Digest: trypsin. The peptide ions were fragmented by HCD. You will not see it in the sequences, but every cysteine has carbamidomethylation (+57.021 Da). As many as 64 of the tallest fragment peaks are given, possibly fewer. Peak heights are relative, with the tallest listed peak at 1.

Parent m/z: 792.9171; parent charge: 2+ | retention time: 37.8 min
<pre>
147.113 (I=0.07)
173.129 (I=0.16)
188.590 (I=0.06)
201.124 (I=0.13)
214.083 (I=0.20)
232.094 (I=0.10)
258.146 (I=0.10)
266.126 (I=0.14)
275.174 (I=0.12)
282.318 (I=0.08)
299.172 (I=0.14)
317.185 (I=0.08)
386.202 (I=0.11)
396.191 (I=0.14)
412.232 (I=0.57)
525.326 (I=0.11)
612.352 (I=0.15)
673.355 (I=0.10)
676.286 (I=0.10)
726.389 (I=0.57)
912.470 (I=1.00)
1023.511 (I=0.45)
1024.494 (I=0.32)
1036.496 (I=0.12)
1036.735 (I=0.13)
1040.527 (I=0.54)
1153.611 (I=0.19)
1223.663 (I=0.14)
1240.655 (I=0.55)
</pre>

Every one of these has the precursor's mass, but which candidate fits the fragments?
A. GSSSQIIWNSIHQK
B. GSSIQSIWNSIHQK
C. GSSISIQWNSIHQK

C

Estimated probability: 99%
Fragment ions: y1 147.113, y2 275.174, y3 412.232, y5 612.352, y6 726.389, y7 912.470, y8 1040.527, y9 1153.611, y10 1240.655, b3 232.094, b7 673.355, y2-NH3 258.146, y8-NH3 1023.511, b3-H2O 214.083, internal SI-CO 173.129, internal SI 201.124, internal HQ 266.126